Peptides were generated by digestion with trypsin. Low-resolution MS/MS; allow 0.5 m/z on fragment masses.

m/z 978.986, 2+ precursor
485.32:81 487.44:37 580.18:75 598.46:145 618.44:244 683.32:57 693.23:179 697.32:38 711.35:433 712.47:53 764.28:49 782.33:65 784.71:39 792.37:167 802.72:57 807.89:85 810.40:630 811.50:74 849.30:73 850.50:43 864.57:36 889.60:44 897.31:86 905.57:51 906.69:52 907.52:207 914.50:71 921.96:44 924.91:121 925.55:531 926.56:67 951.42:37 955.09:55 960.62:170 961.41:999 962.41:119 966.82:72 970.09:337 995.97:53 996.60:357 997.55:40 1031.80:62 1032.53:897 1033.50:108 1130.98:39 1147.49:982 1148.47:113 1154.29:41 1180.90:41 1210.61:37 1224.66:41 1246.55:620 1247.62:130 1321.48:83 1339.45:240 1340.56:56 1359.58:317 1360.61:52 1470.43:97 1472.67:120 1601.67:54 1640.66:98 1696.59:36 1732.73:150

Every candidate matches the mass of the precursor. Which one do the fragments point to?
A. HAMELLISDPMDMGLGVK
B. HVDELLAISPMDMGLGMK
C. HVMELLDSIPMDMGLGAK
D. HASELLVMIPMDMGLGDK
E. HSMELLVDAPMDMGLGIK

HSMELLVDAPMDMGLGIK, candidate E.

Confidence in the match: 0.99
Labelled peaks: b4 = 485.32 | y5 = 487.44 | b5-H2O = 580.18 | b5 = 598.46 | y6 = 618.44 | a6 = 683.32 | b6-H2O = 693.23 | b6 = 711.35 | b6 isotope = 712.47 | a7 = 782.33 | b7-H2O = 792.37 | b7 = 810.40 | b7 isotope = 811.50 | y8 = 864.57 | a8 = 897.31 | b8-H2O = 907.52 | b8 = 925.55 | b8 isotope = 926.56 | y9 = 961.41 | y9 isotope = 962.41 | precursor-H2O^2 = 970.09 | b9 = 996.60 | b9 isotope = 997.55 | y10 = 1032.53 | y10 isotope = 1033.50 | y11 = 1147.49 | y11 isotope = 1148.47 | b11 = 1224.66 | y12 = 1246.55 | y12 isotope = 1247.62 | b12-H2O = 1321.48 | b12 = 1339.45 | b12 isotope = 1340.56 | y13 = 1359.58 | y13 isotope = 1360.61 | b13 = 1470.43 | y14 = 1472.67 | y15 = 1601.67 | b15 = 1640.66 | y16 = 1732.73